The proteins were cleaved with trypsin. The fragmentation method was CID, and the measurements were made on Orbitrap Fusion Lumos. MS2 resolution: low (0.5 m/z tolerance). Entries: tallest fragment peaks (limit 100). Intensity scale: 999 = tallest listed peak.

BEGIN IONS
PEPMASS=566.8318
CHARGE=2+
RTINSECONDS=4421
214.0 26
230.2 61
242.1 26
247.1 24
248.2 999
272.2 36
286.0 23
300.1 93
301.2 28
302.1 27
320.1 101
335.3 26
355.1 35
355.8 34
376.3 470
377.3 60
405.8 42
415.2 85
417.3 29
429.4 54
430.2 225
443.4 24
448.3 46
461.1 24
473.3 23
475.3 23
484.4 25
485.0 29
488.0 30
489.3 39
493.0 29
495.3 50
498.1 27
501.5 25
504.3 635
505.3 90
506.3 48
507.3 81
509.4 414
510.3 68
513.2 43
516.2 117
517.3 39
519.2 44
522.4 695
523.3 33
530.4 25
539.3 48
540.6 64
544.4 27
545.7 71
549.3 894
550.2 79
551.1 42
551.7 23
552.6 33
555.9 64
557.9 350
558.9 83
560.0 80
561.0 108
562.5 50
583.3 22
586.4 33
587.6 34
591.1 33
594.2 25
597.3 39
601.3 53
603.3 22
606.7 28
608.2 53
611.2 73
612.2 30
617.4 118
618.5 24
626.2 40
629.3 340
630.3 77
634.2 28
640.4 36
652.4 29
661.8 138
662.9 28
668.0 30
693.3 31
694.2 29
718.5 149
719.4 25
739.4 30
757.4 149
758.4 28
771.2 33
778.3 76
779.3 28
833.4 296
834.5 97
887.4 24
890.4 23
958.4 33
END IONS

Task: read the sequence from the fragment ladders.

The neutral mass of the precursor (m/z 566.8318, 2+) is 1131.649 Da.

y series, read from the C-terminus, beginning at water plus a proton (19.018):
y1 376.3: +357.3 = K(+229.16)
y2 504.3: +128.0 = Q
y3 617.4: +113.1 = L/I
y4 718.5: +101.1 = T
y5 833.4: +114.9 = D
What is left from the last y ion to MH+: 299.3 = a mass that would fit L/I + W

b ladder from the N-terminus, baseline proton = 1.007:
b2 300.1: +299.1 = a mass that would fit L/I + W
b3 415.2: +115.1 = D
b4 516.2: +101.0 = T
b5 629.3: +113.1 = L/I
b6 757.4: +128.1 = Q
Mass difference, last b ion to MH+ minus H2O: 357.2 = K(+229.16)

Putting the steps together: (299.1 Da)DTLQK[TMT6plex]. This is not a full sequence. Leu and Ile weigh the same, so both are written L.

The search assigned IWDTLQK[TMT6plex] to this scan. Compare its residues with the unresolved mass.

IW accounts for the 299.1 gap (calc. 299.163).
Total: 1131.649 Da calculated, 1131.649 Da from the precursor.

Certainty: 0.99
Fragment ions:
m/z 504.3: y2
m/z 376.3: y1
m/z 557.9: precursor-H2O^2
m/z 629.3: b5
m/z 833.4: y5
m/z 757.4: b6
m/z 718.5: y4
m/z 617.4: y3
m/z 516.2: b4
m/z 834.5: y5 iso1
m/z 300.1: b2
m/z 505.3: y2 iso1
m/z 415.2: b3
m/z 630.3: b5 iso1
m/z 377.3: y1 iso1
m/z 517.3: b4 iso1
m/z 272.2: a2
m/z 739.4: b6-H2O
m/z 758.4: b6 iso1
m/z 719.4: y4 iso1
m/z 618.5: y3 iso1